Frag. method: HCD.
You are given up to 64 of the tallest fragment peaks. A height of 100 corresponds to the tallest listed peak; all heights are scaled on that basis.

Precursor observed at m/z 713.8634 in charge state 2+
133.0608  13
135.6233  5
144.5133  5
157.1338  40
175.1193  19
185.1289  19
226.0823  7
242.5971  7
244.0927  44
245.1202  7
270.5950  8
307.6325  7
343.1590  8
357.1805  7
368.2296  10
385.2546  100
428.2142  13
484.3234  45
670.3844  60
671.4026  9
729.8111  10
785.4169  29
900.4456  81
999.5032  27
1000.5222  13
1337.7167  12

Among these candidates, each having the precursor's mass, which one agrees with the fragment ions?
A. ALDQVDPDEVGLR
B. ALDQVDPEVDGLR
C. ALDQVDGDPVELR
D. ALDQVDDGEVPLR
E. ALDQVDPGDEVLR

The answer is D.

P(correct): 99%
Interpreted peaks:
ion	m/z
a2	157.13
y1	175.12
b2	185.13
int. DQ	244.09
int. DQV	343.16
y3-NH3	368.23
y3	385.25
b4	428.21
y4	484.32
y6	670.38
y7	785.42
y8	900.45
y9	999.50